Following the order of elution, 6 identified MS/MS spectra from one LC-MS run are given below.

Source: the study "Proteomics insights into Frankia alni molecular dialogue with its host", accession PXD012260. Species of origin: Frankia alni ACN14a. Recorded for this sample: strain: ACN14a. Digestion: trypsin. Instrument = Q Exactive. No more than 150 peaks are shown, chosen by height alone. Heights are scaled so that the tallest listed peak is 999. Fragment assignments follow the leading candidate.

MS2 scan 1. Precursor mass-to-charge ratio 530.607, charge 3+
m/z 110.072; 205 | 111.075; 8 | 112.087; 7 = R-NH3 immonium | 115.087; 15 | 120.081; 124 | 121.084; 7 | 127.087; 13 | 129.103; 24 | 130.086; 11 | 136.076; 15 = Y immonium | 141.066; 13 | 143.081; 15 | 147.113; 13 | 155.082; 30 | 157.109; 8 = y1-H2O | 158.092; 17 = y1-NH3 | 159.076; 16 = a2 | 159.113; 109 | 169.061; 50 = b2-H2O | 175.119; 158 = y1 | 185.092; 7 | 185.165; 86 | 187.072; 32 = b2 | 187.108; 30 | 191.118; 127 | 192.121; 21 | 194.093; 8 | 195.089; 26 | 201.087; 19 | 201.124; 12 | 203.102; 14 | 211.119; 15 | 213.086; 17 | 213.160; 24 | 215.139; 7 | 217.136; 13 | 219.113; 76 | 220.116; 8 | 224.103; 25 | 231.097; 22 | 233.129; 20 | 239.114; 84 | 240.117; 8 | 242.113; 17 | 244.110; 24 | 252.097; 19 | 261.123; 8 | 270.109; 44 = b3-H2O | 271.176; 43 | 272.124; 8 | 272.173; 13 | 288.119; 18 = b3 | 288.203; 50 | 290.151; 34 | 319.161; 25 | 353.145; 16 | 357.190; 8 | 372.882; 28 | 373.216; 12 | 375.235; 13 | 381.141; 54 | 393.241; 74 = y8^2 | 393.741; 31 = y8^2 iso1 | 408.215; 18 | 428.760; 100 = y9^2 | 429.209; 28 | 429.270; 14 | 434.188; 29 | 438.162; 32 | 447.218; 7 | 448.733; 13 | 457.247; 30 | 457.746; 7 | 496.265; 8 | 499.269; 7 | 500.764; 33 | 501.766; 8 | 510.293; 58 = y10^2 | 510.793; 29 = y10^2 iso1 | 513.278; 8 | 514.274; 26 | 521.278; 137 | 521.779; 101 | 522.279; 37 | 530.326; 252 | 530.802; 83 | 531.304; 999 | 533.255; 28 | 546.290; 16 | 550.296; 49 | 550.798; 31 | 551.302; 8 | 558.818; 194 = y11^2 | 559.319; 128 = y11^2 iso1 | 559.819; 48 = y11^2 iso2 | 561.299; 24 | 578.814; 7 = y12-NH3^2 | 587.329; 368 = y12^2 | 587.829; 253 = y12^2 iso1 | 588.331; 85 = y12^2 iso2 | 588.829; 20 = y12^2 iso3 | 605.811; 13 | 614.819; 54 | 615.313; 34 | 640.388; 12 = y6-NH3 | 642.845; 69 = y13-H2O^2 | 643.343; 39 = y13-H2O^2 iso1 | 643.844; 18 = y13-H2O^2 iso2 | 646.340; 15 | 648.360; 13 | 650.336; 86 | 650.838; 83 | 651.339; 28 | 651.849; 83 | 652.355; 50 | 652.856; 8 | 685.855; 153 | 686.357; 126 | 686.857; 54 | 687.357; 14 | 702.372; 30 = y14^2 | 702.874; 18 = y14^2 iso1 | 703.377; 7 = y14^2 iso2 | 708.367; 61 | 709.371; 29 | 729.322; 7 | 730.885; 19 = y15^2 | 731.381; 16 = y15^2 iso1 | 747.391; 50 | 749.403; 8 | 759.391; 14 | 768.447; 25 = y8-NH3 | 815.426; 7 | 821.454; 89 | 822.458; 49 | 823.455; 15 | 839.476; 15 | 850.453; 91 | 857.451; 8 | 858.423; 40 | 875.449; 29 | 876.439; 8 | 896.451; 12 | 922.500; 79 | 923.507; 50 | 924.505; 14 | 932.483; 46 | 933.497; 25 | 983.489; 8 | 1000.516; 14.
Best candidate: EGTEGPYAGAGGVLRR
Match probability: 98%
Chemical formula: C67H108N22O23 | Bonds covered: 9 of 15 | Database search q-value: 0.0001 | Protein: Beta-Isopropylmalate dehydrogenase (leuB, Q0RDJ4) | Position in protein: 118-133
Probable second peptide in the scan: HTIFGEVTR, charge 2, m/z 530.28; its peaks: b2 239.114, y3 375.235, b4 499.269, y5 561.299, y6 708.367, y7 821.454, y8 922.500

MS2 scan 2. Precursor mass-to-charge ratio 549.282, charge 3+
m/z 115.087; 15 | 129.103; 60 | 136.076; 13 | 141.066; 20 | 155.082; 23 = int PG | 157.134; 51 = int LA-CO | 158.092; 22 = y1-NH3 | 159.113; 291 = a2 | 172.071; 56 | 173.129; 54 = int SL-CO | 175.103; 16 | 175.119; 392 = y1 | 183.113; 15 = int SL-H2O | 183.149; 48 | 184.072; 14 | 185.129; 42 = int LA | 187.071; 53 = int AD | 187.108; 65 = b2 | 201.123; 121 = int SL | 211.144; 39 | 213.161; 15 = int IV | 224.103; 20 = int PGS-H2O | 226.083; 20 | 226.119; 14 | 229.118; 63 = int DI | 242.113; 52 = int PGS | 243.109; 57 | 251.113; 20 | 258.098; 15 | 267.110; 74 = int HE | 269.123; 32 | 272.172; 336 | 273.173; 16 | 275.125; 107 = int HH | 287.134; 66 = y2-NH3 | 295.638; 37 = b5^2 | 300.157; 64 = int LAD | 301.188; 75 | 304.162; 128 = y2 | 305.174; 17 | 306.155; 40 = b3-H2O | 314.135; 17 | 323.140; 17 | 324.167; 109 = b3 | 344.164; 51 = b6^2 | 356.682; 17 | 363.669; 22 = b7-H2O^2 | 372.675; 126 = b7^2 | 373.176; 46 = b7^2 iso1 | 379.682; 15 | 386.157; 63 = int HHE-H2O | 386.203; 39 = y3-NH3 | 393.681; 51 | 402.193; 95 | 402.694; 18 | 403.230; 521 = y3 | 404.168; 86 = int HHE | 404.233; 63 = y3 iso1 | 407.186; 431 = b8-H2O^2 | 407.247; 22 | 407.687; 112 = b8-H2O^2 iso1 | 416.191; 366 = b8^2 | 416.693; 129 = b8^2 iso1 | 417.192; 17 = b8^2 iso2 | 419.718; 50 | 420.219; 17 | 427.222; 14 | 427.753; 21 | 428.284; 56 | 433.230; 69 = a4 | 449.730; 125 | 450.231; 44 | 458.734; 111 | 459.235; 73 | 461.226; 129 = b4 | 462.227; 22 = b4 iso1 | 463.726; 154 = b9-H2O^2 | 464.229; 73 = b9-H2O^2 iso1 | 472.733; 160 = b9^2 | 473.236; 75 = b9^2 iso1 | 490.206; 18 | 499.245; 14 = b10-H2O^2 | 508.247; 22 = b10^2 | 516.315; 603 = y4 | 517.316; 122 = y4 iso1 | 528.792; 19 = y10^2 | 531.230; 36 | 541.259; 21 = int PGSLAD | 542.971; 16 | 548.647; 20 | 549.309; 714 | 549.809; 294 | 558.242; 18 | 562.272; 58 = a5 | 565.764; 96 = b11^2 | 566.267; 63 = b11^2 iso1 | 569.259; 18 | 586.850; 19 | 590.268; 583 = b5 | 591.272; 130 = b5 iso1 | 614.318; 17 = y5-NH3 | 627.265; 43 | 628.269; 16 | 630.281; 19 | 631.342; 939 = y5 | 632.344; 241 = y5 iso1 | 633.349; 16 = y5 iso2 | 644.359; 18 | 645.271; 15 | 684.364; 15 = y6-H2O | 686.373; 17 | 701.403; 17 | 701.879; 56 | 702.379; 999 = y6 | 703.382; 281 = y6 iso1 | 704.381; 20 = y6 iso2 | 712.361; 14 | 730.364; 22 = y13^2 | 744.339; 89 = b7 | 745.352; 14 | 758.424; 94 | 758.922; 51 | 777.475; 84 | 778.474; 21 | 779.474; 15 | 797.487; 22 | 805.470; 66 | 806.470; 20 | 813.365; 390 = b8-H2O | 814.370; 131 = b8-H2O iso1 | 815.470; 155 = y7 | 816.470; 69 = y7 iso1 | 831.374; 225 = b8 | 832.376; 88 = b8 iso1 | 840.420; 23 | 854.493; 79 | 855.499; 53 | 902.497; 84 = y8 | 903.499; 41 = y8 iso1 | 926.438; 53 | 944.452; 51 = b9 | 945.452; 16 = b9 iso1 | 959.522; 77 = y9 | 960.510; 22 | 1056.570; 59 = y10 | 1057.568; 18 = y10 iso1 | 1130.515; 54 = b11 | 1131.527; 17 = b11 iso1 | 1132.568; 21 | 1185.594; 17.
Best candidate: SVHHEPGSLADIVER
Match probability: 99%
Chemical formula: C70H112N22O24 | Bonds covered: 13 of 14 | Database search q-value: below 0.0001 | Protein: SnoaL-like polyketide cyclase (FRAAL4775, Q0RGH1) | Position in protein: 23-37

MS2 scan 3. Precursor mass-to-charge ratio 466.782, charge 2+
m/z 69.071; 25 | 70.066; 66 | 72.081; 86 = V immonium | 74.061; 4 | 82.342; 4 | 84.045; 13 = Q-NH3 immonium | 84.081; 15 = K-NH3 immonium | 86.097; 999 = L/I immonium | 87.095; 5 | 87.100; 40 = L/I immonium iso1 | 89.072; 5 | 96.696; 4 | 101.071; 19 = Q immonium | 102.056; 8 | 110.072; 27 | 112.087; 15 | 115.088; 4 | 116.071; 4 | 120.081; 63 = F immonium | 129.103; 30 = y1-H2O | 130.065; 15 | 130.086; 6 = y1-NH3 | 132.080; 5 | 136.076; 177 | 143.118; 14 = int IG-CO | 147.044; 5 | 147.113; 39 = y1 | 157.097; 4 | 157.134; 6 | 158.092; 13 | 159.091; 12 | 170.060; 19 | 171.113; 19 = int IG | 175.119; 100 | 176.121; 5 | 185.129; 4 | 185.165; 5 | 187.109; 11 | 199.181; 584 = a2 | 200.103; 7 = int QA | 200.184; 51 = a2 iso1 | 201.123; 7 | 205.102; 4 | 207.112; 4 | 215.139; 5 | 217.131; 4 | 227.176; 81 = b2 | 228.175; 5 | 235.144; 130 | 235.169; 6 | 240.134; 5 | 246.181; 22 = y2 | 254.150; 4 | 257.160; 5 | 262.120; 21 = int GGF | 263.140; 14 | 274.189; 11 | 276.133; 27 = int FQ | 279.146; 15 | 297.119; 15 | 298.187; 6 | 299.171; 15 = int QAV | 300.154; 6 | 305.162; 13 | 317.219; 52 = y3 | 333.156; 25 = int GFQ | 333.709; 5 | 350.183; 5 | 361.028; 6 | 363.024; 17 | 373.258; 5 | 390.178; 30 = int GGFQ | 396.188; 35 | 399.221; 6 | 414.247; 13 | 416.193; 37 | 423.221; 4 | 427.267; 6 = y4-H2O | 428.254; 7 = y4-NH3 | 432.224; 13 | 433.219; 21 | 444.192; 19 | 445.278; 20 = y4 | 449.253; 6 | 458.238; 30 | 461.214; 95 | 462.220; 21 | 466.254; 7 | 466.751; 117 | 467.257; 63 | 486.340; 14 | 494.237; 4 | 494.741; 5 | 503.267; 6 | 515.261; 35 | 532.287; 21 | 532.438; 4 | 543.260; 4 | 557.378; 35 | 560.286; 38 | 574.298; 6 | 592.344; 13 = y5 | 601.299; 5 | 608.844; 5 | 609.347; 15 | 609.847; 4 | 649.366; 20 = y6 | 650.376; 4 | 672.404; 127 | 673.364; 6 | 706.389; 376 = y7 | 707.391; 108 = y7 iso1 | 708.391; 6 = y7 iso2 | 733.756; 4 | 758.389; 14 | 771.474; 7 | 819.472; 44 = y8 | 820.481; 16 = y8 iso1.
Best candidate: IIGGFQAVK
Match probability: 99%
Chemical formula: C44H73N11O11 | Bonds covered: 8 of 8 | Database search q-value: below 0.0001 | Protein: Acyl-CoA dehydrogenase (FRAAL3976, Q0RIP9) | Position in protein: 288-296

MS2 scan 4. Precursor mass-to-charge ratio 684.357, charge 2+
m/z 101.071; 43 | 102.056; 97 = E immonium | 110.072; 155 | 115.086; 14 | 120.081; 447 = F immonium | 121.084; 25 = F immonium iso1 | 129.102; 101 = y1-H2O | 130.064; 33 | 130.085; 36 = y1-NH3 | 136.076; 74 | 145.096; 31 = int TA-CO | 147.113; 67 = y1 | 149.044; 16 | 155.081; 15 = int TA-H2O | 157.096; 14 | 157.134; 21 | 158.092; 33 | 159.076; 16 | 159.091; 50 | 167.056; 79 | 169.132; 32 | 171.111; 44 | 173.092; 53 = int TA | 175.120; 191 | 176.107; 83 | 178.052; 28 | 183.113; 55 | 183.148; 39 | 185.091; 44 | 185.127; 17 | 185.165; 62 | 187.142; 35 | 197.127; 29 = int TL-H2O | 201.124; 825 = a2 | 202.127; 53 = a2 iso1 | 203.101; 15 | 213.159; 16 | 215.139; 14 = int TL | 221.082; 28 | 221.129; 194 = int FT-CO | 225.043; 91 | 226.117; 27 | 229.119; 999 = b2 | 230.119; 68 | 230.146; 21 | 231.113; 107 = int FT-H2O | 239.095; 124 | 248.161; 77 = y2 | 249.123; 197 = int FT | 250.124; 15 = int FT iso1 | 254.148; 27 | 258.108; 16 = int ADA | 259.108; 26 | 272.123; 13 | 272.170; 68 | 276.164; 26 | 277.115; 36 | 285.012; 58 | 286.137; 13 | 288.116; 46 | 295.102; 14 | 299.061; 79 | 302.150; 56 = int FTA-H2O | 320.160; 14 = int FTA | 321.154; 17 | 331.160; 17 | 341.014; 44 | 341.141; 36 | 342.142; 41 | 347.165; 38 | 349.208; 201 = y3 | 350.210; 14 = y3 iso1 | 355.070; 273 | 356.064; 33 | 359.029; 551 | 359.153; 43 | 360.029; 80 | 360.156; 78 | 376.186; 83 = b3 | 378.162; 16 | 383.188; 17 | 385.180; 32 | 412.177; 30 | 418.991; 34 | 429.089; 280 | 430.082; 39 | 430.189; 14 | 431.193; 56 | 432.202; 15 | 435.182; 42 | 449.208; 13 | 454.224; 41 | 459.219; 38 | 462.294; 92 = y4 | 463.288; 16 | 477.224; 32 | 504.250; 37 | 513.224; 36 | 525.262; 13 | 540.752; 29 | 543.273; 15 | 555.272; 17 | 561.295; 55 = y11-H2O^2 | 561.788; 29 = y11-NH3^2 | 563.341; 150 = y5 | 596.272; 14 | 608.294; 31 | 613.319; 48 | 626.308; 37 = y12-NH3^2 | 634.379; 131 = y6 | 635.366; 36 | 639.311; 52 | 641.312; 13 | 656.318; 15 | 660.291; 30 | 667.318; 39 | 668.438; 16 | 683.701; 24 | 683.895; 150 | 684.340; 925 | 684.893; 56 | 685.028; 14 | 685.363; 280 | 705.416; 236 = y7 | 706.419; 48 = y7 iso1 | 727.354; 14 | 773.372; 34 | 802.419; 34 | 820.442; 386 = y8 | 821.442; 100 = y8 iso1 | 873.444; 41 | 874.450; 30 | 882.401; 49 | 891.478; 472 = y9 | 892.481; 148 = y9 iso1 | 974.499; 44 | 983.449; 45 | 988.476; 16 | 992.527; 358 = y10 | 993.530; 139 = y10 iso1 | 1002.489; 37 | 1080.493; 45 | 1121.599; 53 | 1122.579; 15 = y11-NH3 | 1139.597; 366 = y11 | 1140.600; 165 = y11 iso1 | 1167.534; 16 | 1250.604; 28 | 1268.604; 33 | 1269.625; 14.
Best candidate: VEFTADAATLTTK
Match probability: 99%
Chemical formula: C60H98N14O22 | Bonds covered: 11 of 12 | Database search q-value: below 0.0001 | Protein: Halogenase (FRAAL0926, Q0RS73) | Position in protein: 152-164

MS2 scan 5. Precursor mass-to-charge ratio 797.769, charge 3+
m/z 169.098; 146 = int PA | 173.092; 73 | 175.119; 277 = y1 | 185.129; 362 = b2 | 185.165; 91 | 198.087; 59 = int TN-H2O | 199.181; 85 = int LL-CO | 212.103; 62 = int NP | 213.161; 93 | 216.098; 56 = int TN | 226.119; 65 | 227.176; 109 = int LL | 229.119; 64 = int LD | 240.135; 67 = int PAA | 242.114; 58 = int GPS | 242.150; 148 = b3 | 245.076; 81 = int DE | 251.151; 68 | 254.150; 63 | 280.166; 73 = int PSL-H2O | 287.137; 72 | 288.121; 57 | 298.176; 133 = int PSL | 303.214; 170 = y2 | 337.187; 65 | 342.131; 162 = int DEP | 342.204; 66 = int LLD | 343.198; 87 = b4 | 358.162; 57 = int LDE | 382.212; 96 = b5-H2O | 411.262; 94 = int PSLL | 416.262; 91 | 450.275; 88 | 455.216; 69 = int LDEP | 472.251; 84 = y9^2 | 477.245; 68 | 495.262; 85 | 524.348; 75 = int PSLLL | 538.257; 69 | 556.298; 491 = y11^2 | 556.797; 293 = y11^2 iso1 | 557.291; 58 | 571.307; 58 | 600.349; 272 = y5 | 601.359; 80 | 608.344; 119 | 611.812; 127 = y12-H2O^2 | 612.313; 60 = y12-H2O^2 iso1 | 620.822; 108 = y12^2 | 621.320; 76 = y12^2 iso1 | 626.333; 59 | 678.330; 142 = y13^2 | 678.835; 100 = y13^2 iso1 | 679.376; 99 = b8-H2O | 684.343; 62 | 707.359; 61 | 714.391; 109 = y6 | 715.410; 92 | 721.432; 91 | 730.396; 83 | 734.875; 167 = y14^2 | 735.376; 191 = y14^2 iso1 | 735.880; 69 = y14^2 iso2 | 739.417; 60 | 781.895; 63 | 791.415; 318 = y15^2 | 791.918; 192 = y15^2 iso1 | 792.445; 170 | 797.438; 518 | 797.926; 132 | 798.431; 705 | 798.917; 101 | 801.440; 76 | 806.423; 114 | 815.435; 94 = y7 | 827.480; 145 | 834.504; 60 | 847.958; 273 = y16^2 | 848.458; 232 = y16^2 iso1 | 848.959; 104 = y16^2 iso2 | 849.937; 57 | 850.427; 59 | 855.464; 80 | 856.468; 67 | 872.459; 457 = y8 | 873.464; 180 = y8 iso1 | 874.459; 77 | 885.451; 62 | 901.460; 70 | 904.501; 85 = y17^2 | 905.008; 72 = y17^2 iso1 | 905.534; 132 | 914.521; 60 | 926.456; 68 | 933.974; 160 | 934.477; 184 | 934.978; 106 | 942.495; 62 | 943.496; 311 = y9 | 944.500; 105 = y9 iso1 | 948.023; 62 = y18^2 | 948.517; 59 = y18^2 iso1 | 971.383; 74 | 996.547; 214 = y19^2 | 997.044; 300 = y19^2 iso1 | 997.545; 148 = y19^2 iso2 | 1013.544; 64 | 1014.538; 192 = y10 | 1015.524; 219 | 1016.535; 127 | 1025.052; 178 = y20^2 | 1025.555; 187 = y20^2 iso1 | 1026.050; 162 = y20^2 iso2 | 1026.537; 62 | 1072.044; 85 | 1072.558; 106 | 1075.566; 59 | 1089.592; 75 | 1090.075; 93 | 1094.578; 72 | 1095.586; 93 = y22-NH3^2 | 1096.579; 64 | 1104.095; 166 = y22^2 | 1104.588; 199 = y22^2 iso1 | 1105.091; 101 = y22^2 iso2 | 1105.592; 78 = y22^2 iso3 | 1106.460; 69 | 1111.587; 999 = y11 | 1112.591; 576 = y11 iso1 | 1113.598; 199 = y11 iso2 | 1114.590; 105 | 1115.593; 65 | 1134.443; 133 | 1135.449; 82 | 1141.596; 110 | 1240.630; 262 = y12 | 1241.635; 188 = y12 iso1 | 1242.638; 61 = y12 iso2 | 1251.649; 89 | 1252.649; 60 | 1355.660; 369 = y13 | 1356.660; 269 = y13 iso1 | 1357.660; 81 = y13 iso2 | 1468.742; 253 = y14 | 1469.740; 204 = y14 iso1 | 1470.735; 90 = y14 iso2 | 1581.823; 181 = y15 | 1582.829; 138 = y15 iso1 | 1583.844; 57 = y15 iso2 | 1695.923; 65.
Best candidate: ALGTGPSLLLLDEPAAGTNPAEKR
Match probability: 99%
Chemical formula: C104H175N29O35 | Bonds covered: 20 of 23 | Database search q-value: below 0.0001 | Protein: Branched-chain amino acid transport protein (ABC superfamily, atp_bind) (braF, Q0RSQ9) | Position in protein: 185-208

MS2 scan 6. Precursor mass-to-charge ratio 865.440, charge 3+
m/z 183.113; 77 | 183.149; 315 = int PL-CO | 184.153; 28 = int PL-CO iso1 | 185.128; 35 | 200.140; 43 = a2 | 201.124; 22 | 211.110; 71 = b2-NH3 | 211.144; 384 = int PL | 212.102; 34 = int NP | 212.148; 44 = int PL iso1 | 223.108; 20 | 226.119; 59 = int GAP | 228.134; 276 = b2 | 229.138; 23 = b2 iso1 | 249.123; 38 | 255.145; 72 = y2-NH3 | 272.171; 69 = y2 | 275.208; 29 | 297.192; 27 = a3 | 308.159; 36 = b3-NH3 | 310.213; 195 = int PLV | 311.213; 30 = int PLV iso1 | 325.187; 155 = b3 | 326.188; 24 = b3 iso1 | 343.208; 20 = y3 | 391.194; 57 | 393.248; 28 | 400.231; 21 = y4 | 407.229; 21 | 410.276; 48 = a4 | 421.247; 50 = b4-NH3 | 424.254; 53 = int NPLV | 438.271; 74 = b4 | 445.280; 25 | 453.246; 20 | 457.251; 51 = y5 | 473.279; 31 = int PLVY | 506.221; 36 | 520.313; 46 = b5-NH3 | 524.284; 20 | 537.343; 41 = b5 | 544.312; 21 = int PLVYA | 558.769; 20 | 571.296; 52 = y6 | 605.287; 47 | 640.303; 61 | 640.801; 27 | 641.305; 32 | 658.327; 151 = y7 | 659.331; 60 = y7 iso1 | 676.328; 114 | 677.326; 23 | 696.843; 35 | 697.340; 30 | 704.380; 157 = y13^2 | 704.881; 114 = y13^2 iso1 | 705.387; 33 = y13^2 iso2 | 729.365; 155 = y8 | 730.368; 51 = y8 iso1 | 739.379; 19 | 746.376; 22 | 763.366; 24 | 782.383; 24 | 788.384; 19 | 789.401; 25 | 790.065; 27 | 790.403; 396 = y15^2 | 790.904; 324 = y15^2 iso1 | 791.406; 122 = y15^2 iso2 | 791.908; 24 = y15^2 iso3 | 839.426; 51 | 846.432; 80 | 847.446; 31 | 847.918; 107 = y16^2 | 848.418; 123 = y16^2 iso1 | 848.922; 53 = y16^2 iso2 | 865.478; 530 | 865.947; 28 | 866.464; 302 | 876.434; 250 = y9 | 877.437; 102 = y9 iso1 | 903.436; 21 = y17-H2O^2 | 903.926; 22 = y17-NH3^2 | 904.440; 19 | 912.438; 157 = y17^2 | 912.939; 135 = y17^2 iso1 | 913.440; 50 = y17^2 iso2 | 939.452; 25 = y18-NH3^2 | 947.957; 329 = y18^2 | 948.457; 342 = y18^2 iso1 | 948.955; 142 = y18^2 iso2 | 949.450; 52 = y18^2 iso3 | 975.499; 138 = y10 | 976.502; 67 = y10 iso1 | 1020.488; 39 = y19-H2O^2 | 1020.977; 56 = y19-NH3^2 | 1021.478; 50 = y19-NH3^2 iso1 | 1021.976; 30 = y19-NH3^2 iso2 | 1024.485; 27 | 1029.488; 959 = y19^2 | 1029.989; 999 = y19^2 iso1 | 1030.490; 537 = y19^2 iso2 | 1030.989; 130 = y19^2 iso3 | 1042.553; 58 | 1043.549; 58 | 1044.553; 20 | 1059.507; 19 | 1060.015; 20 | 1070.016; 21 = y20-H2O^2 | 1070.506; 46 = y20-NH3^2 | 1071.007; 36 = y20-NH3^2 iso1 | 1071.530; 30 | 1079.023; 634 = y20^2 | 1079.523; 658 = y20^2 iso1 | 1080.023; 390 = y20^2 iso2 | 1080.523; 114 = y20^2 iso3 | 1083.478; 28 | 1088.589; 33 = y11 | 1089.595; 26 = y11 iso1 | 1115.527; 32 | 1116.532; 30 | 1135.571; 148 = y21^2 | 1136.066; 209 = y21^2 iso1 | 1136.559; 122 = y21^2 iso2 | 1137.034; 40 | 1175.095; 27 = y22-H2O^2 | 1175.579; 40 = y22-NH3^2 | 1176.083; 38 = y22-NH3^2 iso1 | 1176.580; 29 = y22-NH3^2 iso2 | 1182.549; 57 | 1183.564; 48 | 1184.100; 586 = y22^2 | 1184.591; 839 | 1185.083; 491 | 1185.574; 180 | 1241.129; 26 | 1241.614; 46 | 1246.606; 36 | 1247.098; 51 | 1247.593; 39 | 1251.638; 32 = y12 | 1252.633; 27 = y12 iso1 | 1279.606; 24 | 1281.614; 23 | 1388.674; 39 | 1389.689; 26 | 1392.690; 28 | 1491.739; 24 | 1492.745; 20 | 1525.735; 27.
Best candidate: INPLVYAEDGDRYLVFASNGGAPR
Match probability: 99%
Chemical formula: C116H176N32O36 | Bonds covered: 20 of 23 | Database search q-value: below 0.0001 | Protein: Uncharacterized protein (FRAAL1295, Q0RR66) | Position in protein: 55-78